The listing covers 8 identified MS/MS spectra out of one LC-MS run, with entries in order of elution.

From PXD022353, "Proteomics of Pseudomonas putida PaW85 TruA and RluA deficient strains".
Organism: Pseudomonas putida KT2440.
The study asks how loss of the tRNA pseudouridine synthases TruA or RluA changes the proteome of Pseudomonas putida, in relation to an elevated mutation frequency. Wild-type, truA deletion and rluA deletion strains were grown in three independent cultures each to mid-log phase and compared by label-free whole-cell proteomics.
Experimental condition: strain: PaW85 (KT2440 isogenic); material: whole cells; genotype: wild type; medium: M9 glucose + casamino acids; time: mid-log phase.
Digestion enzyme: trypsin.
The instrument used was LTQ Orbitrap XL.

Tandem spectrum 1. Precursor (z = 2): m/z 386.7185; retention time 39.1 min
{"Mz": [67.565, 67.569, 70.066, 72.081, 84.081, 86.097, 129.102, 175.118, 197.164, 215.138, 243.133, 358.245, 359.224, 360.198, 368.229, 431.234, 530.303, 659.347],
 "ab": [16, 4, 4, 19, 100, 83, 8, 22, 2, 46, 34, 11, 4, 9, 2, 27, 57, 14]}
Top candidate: LEVAGQR
Confidence: probable, 95%
Marked peaks: 175.118 y1, 360.198 y3, 431.234 y4, 530.303 y5, 659.347 y6, 243.133 b2, 215.138 a2, 72.081 imm V, 86.097 imm L/I

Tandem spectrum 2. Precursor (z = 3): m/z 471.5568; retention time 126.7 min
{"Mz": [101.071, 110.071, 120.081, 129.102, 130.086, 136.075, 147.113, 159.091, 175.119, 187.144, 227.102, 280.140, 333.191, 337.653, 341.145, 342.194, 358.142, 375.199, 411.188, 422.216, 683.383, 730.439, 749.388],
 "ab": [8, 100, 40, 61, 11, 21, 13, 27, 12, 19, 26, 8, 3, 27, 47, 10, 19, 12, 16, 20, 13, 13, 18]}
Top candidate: HNGLHDFMQWK
Confidence: secure, 99%
Marked peaks: 147.113 y1, 333.191 y2, 422.216 b4, 280.140 b5^2, 337.653 b6^2, 411.188 b7^2, 129.102 y1-H2O, 130.086 y1-NH3, 101.071 imm Q, 110.071 imm H, 120.081 imm F, 159.091 imm W

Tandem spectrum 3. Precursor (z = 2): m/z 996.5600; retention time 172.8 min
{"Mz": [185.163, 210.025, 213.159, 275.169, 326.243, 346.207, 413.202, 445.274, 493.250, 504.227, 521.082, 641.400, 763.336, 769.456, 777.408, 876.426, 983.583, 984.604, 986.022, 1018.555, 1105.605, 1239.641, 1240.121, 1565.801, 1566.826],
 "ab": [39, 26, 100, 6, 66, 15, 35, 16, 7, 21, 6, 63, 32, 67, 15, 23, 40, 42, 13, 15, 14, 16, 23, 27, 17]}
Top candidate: VLLVANGDDVNIGAPVVAGAK
Confidence: probable, 90%
Marked peaks: 275.169 y3, 346.207 y4, 445.274 y5, 641.400 y7, 769.456 y9, 213.159 b2, 326.243 b3, 185.163 a2

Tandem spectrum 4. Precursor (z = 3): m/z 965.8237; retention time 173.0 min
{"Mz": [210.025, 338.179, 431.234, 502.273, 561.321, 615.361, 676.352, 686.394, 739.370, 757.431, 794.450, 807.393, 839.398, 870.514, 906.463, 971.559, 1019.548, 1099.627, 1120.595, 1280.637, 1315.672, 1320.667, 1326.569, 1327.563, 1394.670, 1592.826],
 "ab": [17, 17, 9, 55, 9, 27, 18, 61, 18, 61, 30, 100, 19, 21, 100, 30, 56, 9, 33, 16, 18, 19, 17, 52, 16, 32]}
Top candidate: VRPGSPVTPEETQMASEQTLAALAQQR
Confidence: probable, 90%
Marked peaks: 431.234 y3, 502.273 y4, 615.361 y5, 686.394 y6, 757.431 y7, 870.514 y8, 971.559 y9, 1099.627 y10, 1320.667 y25^2, 794.450 b8
Further peaks fit a co-eluting peptide: DGTC[+57.0215]DLQEGENPDANC[+57.0215]TLVMDAETLK/3 at m/z 966.08, with 561.321 y5, 676.352 y6, 807.393 y7, 906.463 y8, 1019.548 y9, 1120.595 y10, 1394.670 y12

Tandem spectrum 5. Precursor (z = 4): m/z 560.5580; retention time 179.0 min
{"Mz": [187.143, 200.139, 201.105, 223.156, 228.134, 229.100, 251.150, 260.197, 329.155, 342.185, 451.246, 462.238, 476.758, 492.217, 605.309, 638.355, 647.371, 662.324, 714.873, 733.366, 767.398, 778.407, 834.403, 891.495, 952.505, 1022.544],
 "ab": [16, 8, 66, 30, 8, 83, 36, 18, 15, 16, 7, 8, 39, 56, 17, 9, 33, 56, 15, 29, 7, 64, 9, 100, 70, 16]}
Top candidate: RGDYLGATIQVIPHITDEIK
Confidence: probable, 90%
Marked peaks: 260.197 y2, 952.505 y8, 476.758 y8^2, 329.155 b3, 492.217 b4, 605.309 b5, 662.324 b6, 733.366 b7, 834.403 b8, 638.355 y11-NH3^2

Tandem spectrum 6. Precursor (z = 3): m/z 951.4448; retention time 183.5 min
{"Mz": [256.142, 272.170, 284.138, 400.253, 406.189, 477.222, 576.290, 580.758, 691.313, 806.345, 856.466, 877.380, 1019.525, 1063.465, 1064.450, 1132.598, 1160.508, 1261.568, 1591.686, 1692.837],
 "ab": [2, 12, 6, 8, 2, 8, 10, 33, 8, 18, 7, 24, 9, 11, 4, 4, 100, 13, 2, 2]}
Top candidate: AVGKWNSLYLESDQTPWADDVAC[+57.0215]AR
Confidence: secure, 99%
Marked peaks: 406.189 y3, 477.222 y4, 576.290 y5, 691.313 y6, 806.345 y7, 877.380 y8, 1063.465 y9, 1160.508 y10, 580.758 y10^2, 1261.568 y11, 1591.686 y14, 856.466 b8, 1019.525 b9, 1132.598 b10, 1692.837 b15, 256.142 internal-PW-CO, 284.138 internal-PW

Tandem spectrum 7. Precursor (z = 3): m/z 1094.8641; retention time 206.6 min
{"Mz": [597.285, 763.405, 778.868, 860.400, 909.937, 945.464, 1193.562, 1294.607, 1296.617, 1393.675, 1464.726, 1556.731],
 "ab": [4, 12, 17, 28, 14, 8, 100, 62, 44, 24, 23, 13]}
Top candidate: SSYGVLRPFSSDPYYVAVTPDESFALDATK
Confidence: probable, 90%
Marked peaks: 1193.562 y11, 597.285 y11^2, 1294.607 y12, 1464.726 y14, 763.405 b7, 1296.617 b12, 1393.675 b13, 1556.731 b14, 778.868 b14^2, 860.400 b15^2, 909.937 b16^2

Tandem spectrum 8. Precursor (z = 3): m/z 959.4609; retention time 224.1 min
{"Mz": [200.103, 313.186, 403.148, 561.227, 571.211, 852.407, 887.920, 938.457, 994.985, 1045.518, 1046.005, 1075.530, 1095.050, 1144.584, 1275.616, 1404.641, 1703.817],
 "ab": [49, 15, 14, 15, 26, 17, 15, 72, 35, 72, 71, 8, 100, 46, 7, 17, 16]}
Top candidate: ADESWVVTLTAGEIEAEHYQQMGLAK
Confidence: probable, 90%
Marked peaks: 1075.530 y9, 1275.616 y11, 1404.641 y12, 1703.817 y15, 852.407 y15^2, 887.920 y16^2, 938.457 y17^2, 994.985 y18^2, 1045.518 y19^2, 1095.050 y20^2, 1144.584 y21^2, 403.148 b4, 571.211 b5-H2O